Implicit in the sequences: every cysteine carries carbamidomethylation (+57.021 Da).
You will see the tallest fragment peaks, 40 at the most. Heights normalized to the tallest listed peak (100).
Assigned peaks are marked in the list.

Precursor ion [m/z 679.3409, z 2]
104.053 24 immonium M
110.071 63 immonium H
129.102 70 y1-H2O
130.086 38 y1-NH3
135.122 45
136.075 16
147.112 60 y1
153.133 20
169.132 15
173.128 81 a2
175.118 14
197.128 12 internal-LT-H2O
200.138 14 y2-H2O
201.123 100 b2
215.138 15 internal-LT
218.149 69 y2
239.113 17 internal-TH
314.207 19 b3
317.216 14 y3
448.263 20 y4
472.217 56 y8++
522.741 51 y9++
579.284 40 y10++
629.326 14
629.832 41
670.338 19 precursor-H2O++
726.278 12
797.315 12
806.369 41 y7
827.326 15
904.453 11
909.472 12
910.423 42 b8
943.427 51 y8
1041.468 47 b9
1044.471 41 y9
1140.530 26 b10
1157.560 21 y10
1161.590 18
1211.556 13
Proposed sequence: SLLTHNEN(deam)MVAK (fair) or SLLTHN(deam)ENMVAK (speculative)
Source protein: Large ribosomal subunit protein uL1 (RPL10A, P62906); Protein positions: 136-147; Observed mass: 1356.667 Da

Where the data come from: Taxonomy: Homo sapiens. Sample conditions: strain: HCA2-hTert; material: primary fibroblasts; genotype: ATG7 knockout; treatment: heavy SILAC labeling (13C6 Arg, 13C6 Lys); time: 2 days of labeling; medium: SILAC MEM with 15% dialyzed FBS; setting: confluent quiescent culture. Fragmentation was carried out by HCD.